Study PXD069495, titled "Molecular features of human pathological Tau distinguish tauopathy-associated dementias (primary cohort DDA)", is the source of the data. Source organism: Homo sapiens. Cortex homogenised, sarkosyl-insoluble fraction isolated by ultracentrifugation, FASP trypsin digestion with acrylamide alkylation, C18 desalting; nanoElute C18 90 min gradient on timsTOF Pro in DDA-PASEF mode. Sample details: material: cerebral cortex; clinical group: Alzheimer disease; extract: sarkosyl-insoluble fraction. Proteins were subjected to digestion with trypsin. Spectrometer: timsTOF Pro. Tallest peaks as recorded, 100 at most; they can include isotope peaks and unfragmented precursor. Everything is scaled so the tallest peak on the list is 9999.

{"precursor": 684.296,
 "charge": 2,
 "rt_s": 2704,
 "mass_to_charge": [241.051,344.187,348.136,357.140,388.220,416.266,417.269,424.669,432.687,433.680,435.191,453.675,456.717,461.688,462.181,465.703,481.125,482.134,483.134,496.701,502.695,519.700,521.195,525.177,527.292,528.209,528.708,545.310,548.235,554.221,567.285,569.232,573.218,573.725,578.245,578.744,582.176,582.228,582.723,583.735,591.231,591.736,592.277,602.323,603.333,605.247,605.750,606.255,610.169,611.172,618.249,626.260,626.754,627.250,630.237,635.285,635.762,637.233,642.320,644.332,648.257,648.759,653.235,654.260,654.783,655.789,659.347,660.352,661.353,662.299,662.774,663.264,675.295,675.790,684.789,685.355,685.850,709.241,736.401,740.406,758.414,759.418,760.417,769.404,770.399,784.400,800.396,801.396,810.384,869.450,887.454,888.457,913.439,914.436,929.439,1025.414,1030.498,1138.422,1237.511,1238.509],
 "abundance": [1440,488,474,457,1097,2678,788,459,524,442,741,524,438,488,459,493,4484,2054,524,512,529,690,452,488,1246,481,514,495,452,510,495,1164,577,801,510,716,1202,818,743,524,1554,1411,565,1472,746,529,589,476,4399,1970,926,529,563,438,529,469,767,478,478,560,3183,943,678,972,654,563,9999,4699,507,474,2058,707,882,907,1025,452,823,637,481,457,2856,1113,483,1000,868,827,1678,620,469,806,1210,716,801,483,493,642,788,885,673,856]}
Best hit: VNVDEVGGEALGR with an iron(III) ion in place of three protons (+52.911 Da); the site is not settled
How sure: strong, 90%
Organism: Homo sapiens
Interpreted peaks:
416.266  y4
417.269  y4 M+1
481.125  b4
519.700  y10-NH3^2+
527.292  y5-H2O
528.209  y10^2+
528.708  y10^2+ M+1
545.310  y5
569.232  y11-NH3^2+
582.176  a5
602.323  y6
610.169  b5
611.172  b5 M+1
642.320  y7-NH3
659.347  y7
660.352  y7 M+1
661.353  y7 M+2
675.295  parent-H2O^2+
675.790  parent-NH3^2+
709.241  b6
740.406  y8-H2O
758.414  y8
759.418  y8 M+1
760.417  y8 M+2
869.450  y9-H2O
887.454  y9
888.457  y9 M+1